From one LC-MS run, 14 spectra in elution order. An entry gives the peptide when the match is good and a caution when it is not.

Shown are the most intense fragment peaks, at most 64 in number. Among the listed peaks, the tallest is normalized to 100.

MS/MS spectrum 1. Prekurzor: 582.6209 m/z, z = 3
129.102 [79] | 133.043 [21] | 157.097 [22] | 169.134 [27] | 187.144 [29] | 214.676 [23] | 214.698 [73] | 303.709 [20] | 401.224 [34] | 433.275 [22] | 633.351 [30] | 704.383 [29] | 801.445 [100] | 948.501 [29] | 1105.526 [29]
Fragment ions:
- a2, 129.102
- imm C(cam), 133.043
- b2, 157.097
- y7 2+, 401.224
- y3, 433.275
- y5, 633.351
- y6, 704.383
- y7, 801.445
- y10, 1105.526
Interpretation: VGSNSPVSGC(+57.02)PAAEK(+57.02)TK, very weak

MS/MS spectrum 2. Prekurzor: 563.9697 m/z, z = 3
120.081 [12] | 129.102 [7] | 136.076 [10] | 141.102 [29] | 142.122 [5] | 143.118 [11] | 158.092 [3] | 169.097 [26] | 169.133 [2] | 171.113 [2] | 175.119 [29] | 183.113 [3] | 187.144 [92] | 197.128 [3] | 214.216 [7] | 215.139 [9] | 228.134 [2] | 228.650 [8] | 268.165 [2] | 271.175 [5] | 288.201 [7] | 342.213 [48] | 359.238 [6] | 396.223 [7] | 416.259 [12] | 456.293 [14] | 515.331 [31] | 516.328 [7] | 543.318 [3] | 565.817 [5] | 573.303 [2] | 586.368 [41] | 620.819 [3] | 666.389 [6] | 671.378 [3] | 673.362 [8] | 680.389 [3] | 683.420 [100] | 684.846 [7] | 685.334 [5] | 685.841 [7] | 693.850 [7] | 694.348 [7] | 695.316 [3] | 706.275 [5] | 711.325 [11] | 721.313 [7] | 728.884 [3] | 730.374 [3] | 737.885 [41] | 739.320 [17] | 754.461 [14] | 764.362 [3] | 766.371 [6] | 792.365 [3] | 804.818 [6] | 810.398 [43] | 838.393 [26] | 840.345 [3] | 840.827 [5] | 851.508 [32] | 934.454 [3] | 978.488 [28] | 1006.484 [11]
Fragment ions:
- imm Y, 136.076
- y1-NH3, 158.092
- y1, 175.119
- int APV, 268.165
- y6 2+, 342.213
- y5, 586.368
- y6-NH3, 666.389
- y6, 683.420
- y7, 754.461
- a9, 978.488
- b9, 1006.484
Interpretation: LYNTDLNTAPVPSKR isolated at M+1, weak

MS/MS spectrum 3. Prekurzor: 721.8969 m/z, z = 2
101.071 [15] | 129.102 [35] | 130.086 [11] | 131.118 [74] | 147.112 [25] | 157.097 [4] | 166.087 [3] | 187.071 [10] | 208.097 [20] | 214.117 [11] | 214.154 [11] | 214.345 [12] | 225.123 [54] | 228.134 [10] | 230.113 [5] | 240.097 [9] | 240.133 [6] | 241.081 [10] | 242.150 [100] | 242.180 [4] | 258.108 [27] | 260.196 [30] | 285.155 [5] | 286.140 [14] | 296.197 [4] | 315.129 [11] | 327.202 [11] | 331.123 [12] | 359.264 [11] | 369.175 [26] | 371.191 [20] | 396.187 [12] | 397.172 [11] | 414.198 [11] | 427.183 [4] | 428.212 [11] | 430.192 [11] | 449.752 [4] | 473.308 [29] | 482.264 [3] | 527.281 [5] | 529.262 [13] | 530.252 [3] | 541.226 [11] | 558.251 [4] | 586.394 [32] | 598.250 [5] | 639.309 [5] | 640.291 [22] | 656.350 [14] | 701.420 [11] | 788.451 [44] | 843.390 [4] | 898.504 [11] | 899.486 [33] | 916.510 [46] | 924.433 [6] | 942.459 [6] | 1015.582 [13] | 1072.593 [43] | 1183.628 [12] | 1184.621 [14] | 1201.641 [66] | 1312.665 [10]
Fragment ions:
- imm Q, 101.071
- y1-H2O, 129.102
- y1-NH3, 130.086
- y1, 147.112
- a3, 214.154
- int IGG, 228.134
- b3, 242.150
- int GEV, 286.140
- int GEVQ, 414.198
- b5, 428.212
- y9-H2O 2+, 449.752
- b6, 527.281
- y8, 788.451
- y9-H2O, 898.504
- y9-NH3, 899.486
- y9, 916.510
- y10, 1015.582
- y12-H2O, 1183.628
- y12-NH3, 1184.621
- y12, 1201.641
Interpretation: AIGGEVQATSTLAPK, very weak; alternatively AIGEGVQATSTLAPK, very weak

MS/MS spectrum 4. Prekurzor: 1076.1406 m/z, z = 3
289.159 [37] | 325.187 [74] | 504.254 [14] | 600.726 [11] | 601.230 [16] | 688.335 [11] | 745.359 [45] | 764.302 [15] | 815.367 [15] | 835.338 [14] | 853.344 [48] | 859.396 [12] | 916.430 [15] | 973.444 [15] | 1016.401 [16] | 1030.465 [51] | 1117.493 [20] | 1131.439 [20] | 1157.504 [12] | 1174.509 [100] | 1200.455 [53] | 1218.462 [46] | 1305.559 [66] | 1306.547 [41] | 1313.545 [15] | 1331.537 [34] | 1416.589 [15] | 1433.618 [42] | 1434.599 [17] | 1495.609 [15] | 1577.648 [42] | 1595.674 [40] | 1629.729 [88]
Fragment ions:
- y3, 289.159
- int PVQ, 325.187
- y5, 504.254
- b11-H2O 2+, 600.726
- b6-H2O, 601.230
- y7, 688.335
- y8, 745.359
- b7-H2O, 764.302
- y18 2+, 815.367
- b8-H2O, 835.338
- b8, 853.344
- y9, 859.396
- y10, 916.430
- y11, 973.444
- b9, 1016.401
- y12, 1030.465
- y13, 1117.493
- b10, 1131.439
- y14-NH3, 1157.504
- y14, 1174.509
- b11-H2O, 1200.455
- b11, 1218.462
- y15, 1305.559
- b12-H2O, 1313.545
- b12, 1331.537
- y16-NH3, 1416.589
- y16, 1433.618
- b14-H2O, 1577.648
- b14, 1595.674
- y18, 1629.729
Interpretation: SGYHSSYAYDSIYTPVQMGSGGGNGPSSQGGR isolated at M+2, very strong
Elemental formula: C136H198N40O50S | Intensity explained: 93%

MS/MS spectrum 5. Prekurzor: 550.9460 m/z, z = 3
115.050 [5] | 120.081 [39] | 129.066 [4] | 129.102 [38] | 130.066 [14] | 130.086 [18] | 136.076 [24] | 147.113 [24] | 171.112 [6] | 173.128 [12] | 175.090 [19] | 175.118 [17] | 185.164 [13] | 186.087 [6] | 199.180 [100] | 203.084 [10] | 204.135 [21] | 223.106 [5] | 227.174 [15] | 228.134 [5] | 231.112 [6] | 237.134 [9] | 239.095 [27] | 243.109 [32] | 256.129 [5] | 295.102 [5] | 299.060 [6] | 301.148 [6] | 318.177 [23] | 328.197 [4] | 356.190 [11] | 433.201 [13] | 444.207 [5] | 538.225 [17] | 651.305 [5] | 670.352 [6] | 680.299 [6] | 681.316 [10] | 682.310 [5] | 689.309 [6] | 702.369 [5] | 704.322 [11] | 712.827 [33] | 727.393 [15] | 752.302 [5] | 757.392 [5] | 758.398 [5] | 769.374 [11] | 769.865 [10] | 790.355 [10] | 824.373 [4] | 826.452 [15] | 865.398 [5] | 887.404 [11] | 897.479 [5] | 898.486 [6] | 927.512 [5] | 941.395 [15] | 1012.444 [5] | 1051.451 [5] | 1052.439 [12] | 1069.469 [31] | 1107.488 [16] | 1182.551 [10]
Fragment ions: no ion series assigned
Interpretation: no peptide assigned

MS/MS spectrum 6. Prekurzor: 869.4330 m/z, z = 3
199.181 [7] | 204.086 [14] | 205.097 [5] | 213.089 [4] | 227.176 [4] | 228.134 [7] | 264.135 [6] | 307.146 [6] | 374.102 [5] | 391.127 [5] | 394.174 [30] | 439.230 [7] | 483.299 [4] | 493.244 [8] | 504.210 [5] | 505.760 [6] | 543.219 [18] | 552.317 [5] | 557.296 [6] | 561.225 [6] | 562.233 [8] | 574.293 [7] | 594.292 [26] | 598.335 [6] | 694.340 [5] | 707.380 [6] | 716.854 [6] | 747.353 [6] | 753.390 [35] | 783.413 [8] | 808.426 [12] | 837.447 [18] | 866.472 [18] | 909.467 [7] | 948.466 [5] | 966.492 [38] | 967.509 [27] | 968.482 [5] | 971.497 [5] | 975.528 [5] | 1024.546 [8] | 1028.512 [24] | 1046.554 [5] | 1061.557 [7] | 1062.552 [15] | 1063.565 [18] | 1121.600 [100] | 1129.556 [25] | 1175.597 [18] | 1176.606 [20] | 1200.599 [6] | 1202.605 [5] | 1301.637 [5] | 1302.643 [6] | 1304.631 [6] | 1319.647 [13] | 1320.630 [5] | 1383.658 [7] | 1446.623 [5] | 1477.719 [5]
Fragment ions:
- b2, 228.134
- y2, 307.146
- y3, 394.174
- b4, 483.299
- y4, 493.244
- b10-H2O 2+, 505.760
- y5, 594.292
- b5, 598.335
- b13-H2O 2+, 694.340
- y6, 707.380
- b7, 783.413
- y7, 808.426
- y8, 909.467
- y9-H2O, 948.466
- y9, 966.492
- b9, 971.497
- b10, 1028.512
- y10, 1129.556
- b11, 1175.597
- b11 13C, 1176.606
- y11, 1200.599
- y12, 1301.637
- y12 13C, 1302.643
- b12, 1304.631
Interpretation: LNVRN(+0.98)GQTSGFETAYGTTLTVSC(+57.02)K isolated at M+1, strong
Elemental formula: C110H177N31O40S | Intensity explained: 41%

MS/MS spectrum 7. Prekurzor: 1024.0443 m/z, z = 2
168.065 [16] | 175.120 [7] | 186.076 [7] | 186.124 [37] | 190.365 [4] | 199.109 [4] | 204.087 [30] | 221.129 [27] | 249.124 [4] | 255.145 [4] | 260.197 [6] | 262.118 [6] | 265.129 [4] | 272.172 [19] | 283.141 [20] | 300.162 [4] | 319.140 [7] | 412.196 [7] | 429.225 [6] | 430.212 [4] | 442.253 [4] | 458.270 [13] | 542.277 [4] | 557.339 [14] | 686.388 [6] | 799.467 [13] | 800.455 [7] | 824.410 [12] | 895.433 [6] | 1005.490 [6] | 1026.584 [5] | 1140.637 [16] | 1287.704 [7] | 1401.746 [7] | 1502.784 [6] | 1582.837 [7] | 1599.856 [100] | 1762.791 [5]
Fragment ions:
- y1, 175.120
- int GK, 186.124
- int PT, 199.109
- y2-NH3, 255.145
- b2, 262.118
- y2, 272.172
- b3, 319.140
- b4-H2O, 429.225
- b4-NH3, 430.212
- y4, 458.270
- y5, 557.339
- y6, 686.388
- y7, 799.467
- y9, 1026.584
- y10, 1140.637
- y11, 1287.704
- y12, 1401.746
- y13, 1502.784
- y14-NH3, 1582.837
- y14, 1599.856
Interpretation: FNGKPTNFNNIIEVSVPR isolated at M+1, very strong
Elemental formula: C92H144N26O27 | Intensity explained: 63%

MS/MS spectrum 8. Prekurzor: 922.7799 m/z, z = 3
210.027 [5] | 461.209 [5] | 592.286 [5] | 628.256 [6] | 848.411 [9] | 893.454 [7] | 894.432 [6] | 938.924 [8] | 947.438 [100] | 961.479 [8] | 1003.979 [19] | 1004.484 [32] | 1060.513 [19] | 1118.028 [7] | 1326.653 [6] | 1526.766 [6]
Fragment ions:
- b6-NH3, 628.256
- y7, 893.454
- y18-NH3 2+, 938.924
- y18 2+, 947.438
- y19 2+, 1003.979
- y19 2+ 13C, 1004.484
- y20 2+, 1060.513
- y21 2+, 1118.028
Interpretation: LSTNNDLLPSGGAGC(+57.02)IVSDASRPC(+57.02)FR isolated at M+2, weak

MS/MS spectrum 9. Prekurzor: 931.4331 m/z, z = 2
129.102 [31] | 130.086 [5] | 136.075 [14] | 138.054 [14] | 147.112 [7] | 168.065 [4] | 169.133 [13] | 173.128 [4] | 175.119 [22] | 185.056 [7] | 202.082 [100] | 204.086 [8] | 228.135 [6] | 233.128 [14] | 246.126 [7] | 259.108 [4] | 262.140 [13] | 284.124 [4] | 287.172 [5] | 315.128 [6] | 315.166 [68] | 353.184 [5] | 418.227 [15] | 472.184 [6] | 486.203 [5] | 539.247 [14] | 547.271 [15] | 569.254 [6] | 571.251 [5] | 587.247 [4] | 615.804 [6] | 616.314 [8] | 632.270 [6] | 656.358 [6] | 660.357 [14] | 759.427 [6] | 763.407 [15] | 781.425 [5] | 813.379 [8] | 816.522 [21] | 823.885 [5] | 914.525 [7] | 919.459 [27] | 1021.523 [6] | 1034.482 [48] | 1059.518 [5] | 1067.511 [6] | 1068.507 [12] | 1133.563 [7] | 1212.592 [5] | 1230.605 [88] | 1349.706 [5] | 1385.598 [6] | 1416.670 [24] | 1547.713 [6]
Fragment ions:
- y1-H2O, 129.102
- y1-NH3, 130.086
- y1, 147.112
- b2-NH3, 185.056
- b2, 202.082
- int NL, 228.135
- y2, 262.140
- int GEP, 284.124
- a3, 287.172
- b3, 315.166
- y4, 418.227
- int PVN(+0.98)C(+57.02), 472.184
- b5-NH3, 486.203
- y5, 547.271
- int PVN(+0.98)C(+57.02)V, 571.251
- y11 2+, 615.804
- b6, 632.270
- y6, 660.357
- y7, 759.427
- y8, 919.459
- y9, 1034.482
- y10, 1133.563
- y11-H2O, 1212.592
- y11, 1230.605
- y13, 1416.670
- y14, 1547.713
Interpretation: SNLMGEPVN(+0.98)C(+57.02)VLEGVDK, very strong
Elemental formula: C77H128N20O29S2 | Intensity explained: 67%

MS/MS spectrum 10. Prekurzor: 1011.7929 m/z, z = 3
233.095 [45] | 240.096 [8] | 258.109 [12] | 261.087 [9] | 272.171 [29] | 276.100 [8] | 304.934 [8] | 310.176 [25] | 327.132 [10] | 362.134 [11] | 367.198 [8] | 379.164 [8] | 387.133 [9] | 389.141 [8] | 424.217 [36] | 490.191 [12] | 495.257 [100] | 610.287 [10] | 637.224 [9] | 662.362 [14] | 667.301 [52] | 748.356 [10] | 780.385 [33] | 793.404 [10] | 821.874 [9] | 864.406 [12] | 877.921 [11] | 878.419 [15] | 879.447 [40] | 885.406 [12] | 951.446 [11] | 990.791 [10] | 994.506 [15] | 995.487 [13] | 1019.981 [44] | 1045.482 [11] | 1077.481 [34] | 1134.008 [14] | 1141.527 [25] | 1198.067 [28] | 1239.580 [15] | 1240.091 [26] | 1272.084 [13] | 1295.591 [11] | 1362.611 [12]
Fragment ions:
- b2, 233.095
- int EQ-H2O, 240.096
- int EQ, 258.109
- int ME, 261.087
- int QM(+15.99), 276.100
- y2, 310.176
- b3, 362.134
- y3, 367.198
- y4, 424.217
- b4, 490.191
- y5, 495.257
- y6, 610.287
- b5, 637.224
- y7, 667.301
- y8, 780.385
- y16 2+, 877.921
- y16 2+ 13C, 878.419
- y9, 879.447
- y17 2+, 951.446
- y18 2+, 1019.981
- y19 2+, 1077.481
- y20 2+, 1141.527
- y21 2+, 1198.067
- b22-H2O 2+, 1295.591
Interpretation: TMEQM(+15.99)IQDHFLFRNDDDVLGDAGGYK isolated at M+2, very strong
Elemental formula: C130H195N35O45S2 | Intensity explained: 69%

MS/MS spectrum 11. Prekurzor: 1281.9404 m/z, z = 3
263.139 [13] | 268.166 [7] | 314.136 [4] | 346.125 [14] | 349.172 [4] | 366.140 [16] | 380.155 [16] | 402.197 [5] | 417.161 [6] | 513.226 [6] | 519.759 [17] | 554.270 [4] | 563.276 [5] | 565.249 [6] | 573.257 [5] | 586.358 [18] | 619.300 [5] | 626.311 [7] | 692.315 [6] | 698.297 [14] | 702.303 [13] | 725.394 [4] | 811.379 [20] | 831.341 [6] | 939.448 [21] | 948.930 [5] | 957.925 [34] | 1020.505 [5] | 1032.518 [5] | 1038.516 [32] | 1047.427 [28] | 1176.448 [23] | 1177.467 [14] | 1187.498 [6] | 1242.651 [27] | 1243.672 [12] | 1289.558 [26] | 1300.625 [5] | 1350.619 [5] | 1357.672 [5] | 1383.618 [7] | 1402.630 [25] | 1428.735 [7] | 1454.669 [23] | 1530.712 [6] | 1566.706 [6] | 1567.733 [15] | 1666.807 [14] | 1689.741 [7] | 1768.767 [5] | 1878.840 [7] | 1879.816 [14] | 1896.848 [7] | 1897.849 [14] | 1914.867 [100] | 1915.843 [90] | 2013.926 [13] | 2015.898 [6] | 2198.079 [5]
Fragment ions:
- b2, 263.139
- int PIG, 268.166
- int PES, 314.136
- int SEE, 346.125
- y3, 349.172
- int SEEA, 417.161
- y5, 565.249
- int PESAQL, 626.311
- y6, 702.303
- y7, 831.341
- y17-H2O 2+, 948.930
- y17 2+, 957.925
- y9, 1047.427
- y10, 1176.448
- y11, 1289.558
- b12, 1300.625
- y12, 1402.630
- y13, 1530.712
- y17-H2O, 1896.848
- y17-NH3, 1897.849
- y17, 1914.867
- y18, 2013.926
- y20, 2198.079
Interpretation: YVPIGN(+0.98)GEEIQVSEEAIVPESAQLLESEEHTDSDK isolated at M+1, moderate

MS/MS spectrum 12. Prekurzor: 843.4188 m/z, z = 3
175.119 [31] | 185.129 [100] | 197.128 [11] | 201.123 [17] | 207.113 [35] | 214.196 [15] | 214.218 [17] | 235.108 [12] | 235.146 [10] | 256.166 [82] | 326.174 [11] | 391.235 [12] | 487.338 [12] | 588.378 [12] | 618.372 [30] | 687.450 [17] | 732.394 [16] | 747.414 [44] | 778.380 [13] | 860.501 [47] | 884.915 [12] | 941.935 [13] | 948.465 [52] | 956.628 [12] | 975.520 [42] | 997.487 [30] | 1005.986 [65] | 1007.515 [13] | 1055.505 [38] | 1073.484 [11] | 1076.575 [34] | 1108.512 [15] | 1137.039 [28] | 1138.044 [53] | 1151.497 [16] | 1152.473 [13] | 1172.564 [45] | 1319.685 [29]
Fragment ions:
- b2, 185.129
- int AY-CO, 207.113
- int AY, 235.108
- b3, 256.166
- y4, 487.338
- y5, 618.372
- y6, 747.414
- y7, 860.501
- y16 2+, 948.465
- b9, 975.520
- y17-NH3 2+, 997.487
- y17 2+, 1005.986
- y18 2+, 1055.505
- y9, 1076.575
- y19 2+, 1137.039
- y20 2+, 1172.564
- y11, 1319.685
Interpretation: ALAYVDTLQPDGWTDIEMALRK + a sodium ion in place of a proton (+21.982 Da) (site open), strong

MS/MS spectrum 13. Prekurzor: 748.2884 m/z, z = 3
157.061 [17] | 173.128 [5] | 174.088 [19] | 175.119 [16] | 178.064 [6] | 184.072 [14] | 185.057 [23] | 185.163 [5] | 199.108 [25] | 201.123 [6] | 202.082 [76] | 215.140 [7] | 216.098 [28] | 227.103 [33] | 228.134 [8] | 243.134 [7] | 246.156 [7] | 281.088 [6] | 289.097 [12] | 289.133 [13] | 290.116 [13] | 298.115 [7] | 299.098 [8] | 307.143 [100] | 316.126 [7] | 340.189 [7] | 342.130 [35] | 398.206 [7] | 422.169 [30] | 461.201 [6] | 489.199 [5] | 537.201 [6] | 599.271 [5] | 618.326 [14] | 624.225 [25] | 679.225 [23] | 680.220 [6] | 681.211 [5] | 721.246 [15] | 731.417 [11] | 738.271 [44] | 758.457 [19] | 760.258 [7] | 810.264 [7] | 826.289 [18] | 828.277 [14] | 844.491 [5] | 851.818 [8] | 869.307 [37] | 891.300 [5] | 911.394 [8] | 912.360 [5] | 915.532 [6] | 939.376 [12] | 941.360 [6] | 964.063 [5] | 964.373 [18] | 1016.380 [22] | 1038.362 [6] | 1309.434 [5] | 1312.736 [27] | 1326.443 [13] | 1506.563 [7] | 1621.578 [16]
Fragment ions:
- a2, 174.088
- b2-H2O, 184.072
- b2-NH3, 185.057
- b2, 202.082
- int C(+57.02)Q, 289.097
- y2-H2O, 289.133
- y2-NH3, 290.116
- b3-H2O, 298.115
- b3-NH3, 299.098
- y2, 307.143
- b3, 316.126
- y3, 422.169
- y4, 537.201
- y5, 624.225
- b6, 679.225
- y6-NH3, 721.246
- y6, 738.271
- b7, 826.289
- y7, 869.307
- b8, 939.376
- y15 2+, 964.373
- y8, 1016.380
Interpretation: NSNPEDFLC(+57.02)QFMNSDDC(+57.02)K plus a sodium ion in place of a proton (+21.982 Da), site not determined, strong

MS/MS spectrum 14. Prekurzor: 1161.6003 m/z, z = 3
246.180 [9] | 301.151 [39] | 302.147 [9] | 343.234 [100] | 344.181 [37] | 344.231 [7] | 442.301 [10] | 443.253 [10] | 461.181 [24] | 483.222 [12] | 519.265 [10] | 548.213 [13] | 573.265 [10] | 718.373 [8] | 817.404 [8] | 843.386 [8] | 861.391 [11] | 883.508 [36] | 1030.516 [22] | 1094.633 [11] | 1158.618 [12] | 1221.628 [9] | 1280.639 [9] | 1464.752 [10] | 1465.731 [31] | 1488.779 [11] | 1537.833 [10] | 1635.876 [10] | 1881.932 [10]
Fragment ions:
- y2, 246.180
- int KDG, 301.151
- y3, 343.234
- b3, 344.181
- y4, 442.301
- b4, 443.253
- b15-H2O 2+, 817.404
- y8, 883.508
- y10-CH4SO, 1094.633
- y10, 1158.618
- b11, 1280.639
- b17, 1881.932
Interpretation: TLEVC(+57.02)ASYLKDGISNMVISEIKM(+15.99)PTGWVPVK isolated at M+1, moderate; alternatively TLEVC(+57.02)ASYLKDGISNM(+15.99)VISEIKMPTGWVPVK isolated at M+1, very weak

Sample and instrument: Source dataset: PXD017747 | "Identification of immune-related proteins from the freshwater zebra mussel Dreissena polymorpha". In terms of species, the sample is from Dreissena polymorpha. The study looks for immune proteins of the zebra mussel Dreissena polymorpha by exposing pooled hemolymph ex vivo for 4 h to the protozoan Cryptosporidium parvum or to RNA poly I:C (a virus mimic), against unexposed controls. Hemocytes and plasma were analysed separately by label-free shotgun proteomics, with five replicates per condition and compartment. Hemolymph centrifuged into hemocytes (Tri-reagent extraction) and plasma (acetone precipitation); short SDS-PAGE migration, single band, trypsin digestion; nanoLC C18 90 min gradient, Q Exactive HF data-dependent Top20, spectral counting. Enzyme: trypsin. The instrument in this experiment was Q Exactive HF.